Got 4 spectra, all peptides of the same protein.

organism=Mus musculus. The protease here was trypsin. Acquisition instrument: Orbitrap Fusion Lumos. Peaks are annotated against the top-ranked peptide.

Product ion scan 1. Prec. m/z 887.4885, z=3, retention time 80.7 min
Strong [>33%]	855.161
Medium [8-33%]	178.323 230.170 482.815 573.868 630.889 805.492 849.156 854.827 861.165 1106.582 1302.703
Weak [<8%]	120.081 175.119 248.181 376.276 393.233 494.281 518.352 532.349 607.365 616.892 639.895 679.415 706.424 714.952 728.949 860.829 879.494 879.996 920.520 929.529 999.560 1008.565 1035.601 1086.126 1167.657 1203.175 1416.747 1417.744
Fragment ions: {"120.08": "imm. F", "175.12": "y1+", "230.17": "whole tag", "393.23": "b1+", "482.82": "b4++", "494.28": "b2+", "532.35": "b5++", "573.87": "b6-H3PO4++", "607.37": "b3+", "630.89": "b7-H3PO4++", "679.42": "b8-H3PO4++", "706.42": "y6+", "728.95": "b9-H3PO4++", "805.49": "y7+", "854.83": "parent-H3PO4+++", "879.49": "b12-H3PO4++", "880.00": "b12-H3PO4++ M+1", "920.52": "y8+", "1106.58": "y10+", "1302.70": "y12+", "1416.75": "y13+", "1417.74": "y13+ M+1"}
Rank 1: [TMT6plex]-YTIK[TMT6plex]VT[Phospho]NPVGEDVASIFLR (0.99)

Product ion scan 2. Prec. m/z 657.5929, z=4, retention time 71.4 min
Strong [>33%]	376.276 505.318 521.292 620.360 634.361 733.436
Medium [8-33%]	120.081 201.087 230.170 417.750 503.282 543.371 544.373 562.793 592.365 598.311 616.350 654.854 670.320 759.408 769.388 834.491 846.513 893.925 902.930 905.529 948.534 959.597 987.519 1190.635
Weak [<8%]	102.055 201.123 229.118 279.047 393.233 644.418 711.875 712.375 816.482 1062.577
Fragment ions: {"102.06": "imm. E", "201.09": "internal EA", "201.12": "internal VE-CO", "229.12": "internal VE", "230.17": "whole tag", "279.05": "internal C[Methylthio]E", "376.28": "y1+", "393.23": "b1+", "503.28": "b2-H2O+", "505.32": "y2+", "521.29": "b2+", "592.37": "a3+", "616.35": "y3-H2O+", "620.36": "b3+", "634.36": "y3+", "816.48": "b5-H2O+", "834.49": "b5+", "846.51": "y5+", "948.53": "b6+", "959.60": "y6+", "1062.58": "b8+", "1190.64": "b9+"}
Rank 1: [TMT6plex]-YQVITNGGQC[Methylthio]EAELIVEEK[TMT6plex] (0.99)

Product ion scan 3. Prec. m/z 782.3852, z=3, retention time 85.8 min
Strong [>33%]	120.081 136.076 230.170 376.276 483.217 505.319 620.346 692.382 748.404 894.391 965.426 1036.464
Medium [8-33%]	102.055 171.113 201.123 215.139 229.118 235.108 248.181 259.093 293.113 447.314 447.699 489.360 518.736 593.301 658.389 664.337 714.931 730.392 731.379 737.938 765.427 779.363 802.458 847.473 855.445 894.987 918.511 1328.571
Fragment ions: {"102.06": "imm. E", "136.08": "imm. Y", "171.11": "internal VA", "201.12": "internal EV-CO", "215.14": "internal TL", "229.12": "internal EV", "230.17": "whole tag", "235.11": "internal AY", "293.11": "internal YE", "376.28": "y1+", "505.32": "y2+", "593.30": "b3+", "620.35": "y3+", "664.34": "b4+", "730.39": "y4-H2O+", "731.38": "y4-NH3+", "748.40": "y4+", "779.36": "b5+", "847.47": "y5+", "894.39": "b6+", "918.51": "y6+", "965.43": "b7+", "1036.46": "b8+", "1328.57": "b10+"}
Rank 1: [TMT6plex]-C[Methylthio]TLADDAAYEVAVQDEK[TMT6plex] (0.99)

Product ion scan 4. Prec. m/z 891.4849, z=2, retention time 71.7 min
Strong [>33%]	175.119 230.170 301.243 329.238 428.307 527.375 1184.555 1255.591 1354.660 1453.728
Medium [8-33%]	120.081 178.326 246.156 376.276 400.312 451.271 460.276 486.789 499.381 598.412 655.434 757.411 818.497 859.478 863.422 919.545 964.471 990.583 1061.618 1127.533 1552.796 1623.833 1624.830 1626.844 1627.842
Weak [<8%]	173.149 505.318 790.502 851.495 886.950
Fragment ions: {"175.12": "y1+", "230.17": "whole tag", "301.24": "a1+", "329.24": "b1+", "400.31": "a2+", "428.31": "b2+", "499.38": "a3+", "527.38": "b3+", "598.41": "b4+", "655.43": "b5+", "790.50": "a6+", "818.50": "b6+", "863.42": "y8+", "919.55": "b7+", "964.47": "y9+", "990.58": "b8+", "1061.62": "b9+", "1127.53": "y10+", "1184.56": "y11+", "1255.59": "y12+", "1354.66": "y13+", "1453.73": "y14+"}
Rank 1: [TMT6plex]-VVVAGYTAALNC[Methylthio]AVR (0.99)

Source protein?
Myosin-binding protein C, fast-type (Mybpc2, Q5XKE0).

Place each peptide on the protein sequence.
CTLADDAAYEVAVQDEK (313-329), YQVITNGGQCEAELIVEEK (414-432), YTIKVTNPVGEDVASIFLR (611-629), VVVAGYTAALNCAVR (1053-1067).

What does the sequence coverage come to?
The protein has 1136 residues and they cover 70 of them (6%).